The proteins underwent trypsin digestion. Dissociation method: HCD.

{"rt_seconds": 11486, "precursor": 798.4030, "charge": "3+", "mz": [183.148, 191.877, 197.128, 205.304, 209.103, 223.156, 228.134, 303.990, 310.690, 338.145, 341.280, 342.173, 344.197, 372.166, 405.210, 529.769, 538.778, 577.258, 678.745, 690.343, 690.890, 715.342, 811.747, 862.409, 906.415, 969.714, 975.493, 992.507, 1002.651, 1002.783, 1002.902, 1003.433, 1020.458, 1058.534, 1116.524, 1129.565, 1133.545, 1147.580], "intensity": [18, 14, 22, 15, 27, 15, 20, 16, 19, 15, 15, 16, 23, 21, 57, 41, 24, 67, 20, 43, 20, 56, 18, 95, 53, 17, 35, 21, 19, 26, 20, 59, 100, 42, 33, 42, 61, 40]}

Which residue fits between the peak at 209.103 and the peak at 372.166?
The gap comes to 163.063. The residue that fits is tyrosine (Y), residue mass 163.063.

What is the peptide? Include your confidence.
#1 AHYTIEFITAILNSEIGDTER, probability 0.99

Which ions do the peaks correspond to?
- b2, 209.103
- internal LN, 228.134
- b3, 372.166
- y3, 405.210
- b9-H2O^2, 529.769
- b9^2, 538.778
- y5, 577.258
- y6, 690.343
- b6, 715.342
- b7, 862.409
- y8, 906.415
- b8, 975.493
- y9-NH3, 1003.433
- y9, 1020.458
- b9-H2O, 1058.534
- y10-NH3, 1116.524
- b10-H2O, 1129.565
- y10, 1133.545
- b10, 1147.580